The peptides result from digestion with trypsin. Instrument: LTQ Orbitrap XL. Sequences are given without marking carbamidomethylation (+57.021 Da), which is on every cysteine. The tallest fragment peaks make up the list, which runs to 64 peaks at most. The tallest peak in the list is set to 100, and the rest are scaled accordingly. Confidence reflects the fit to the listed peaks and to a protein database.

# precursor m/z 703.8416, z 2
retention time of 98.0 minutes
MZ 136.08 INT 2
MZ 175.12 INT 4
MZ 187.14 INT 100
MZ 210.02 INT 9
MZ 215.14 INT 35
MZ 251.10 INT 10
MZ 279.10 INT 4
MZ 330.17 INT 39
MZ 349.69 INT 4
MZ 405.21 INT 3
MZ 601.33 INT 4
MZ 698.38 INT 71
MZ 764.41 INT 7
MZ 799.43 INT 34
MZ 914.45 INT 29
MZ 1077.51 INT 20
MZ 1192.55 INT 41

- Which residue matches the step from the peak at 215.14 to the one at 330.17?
  The residue mass of aspartate (D) is 115.03, which matches the gap of 115.03.

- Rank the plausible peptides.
  TLDYDTPPVTER
Reliability: 99%

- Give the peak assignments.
  175.12 y1
405.21 y3
601.33 y5
698.38 y6
349.69 y6(2+)
799.43 y7
914.45 y8
1077.51 y9
1192.55 y10
215.14 b2
330.17 b3
187.14 a2
251.10 int(DY-28)
279.10 int(DY)
136.08 imm Y

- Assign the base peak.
  The peak at m/z 187.14 comes from a2, that is, the first 2 residues (TL), charge 1+, minus CO.

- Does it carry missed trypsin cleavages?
  Zero missed sites.

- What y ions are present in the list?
  y1, y3, y5, y6, y7, y8, y9 and y10.

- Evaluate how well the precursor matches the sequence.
  Taking 703.8435 as the calculated m/z, the error equals -2.8 ppm.